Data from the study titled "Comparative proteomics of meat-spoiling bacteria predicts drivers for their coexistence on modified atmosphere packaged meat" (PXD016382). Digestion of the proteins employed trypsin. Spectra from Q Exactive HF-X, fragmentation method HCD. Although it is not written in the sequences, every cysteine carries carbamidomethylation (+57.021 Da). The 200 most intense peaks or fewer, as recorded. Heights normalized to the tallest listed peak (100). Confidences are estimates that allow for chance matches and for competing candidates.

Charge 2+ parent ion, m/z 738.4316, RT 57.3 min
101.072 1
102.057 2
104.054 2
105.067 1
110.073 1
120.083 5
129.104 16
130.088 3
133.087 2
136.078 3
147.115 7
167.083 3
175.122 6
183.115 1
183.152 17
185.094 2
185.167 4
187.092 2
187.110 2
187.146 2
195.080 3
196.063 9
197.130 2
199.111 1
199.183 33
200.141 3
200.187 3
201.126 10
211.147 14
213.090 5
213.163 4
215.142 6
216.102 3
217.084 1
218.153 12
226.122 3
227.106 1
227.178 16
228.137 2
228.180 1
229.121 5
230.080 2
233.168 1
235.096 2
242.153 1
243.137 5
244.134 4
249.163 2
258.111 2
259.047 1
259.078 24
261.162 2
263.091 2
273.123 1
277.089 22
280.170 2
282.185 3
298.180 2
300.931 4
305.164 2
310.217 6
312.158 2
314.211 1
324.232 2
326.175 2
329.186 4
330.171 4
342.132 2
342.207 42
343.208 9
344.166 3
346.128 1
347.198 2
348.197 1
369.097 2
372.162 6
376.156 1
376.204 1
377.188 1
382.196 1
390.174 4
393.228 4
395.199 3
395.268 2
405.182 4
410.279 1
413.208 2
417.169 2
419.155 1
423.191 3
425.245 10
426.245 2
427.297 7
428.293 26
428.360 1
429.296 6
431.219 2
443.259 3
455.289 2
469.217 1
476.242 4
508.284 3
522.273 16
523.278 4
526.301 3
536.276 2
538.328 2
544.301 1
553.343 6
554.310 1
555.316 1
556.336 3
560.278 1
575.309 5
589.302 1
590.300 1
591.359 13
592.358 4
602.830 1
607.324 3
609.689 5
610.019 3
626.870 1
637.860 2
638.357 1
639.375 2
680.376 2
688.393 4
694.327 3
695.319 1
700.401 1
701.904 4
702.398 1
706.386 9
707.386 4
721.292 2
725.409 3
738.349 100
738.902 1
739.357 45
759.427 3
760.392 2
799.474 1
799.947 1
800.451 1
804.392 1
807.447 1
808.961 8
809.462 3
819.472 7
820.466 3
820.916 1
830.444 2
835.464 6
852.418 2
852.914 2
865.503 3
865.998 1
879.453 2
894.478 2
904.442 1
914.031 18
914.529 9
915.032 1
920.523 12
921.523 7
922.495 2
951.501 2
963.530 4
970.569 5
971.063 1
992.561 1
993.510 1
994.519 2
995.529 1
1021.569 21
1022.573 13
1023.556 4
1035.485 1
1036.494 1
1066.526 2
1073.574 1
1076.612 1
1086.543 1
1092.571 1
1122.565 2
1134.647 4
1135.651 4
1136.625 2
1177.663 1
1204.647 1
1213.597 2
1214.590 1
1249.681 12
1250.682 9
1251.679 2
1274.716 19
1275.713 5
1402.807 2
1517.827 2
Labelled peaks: 147.115 y1 +K, 218.153 y2 +A, 428.293 y4 +PI, 591.359 y5 +Y, 706.386 y6 +D, 819.472 y7 +I, 920.523 y8 +T, 1021.569 y9 +T, 1134.647 y10 +I, 1249.681 y11 +D, 227.178 b2 +LL, 342.207 b3 +D, 455.289 b4 +I, 556.336 b5 +T, 129.104 y1-H2O, 130.088 y1-NH3, 200.141 y2-H2O, 201.126 y2-NH3, 410.279 y4-H2O, 538.328 b5-H2O, 639.375 b6-H2O, 199.183 a2, 314.211 a3, 427.297 a4, 282.185 internal PIA, 312.158 internal DIT-H2O, 330.171 internal DIT, 376.156 internal DYP, 431.219 internal DITT, 443.259 internal LDIT, 136.078 Y immonium, 200.187 a2 M+1, 228.180 b2 M+1, 343.208 b3 M+1, 429.296 y4 M+1, 592.358 y5 M+1, 707.386 y6 M+1, 921.523 y8 M+1, 1022.573 y9 M+1, 1135.651 y10 M+1, 1250.682 y11 M+1, 1251.679 y11 M+2
Call: LLDITTIDYPIAK, 99%
Modifications: none
Calculated monoisotopic mass: 1474.8283 Da
Backbone bonds with an ion: 10 of 12
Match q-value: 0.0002
Protein match: LacI family DNA-binding transcriptional regulator (RAK27_02725, A0AAW9JSM3)
Taxon: Carnobacterium maltaromaticum
Probable co-eluting peptide: MMFDGSSIEGFVR, charge 2, m/z 738.35; its peaks: 175.122 y1, 263.091 b2, 607.324 y5, 807.447 y7, 894.478 y8, 951.501 y9, 1066.526 y10, 1213.597 y11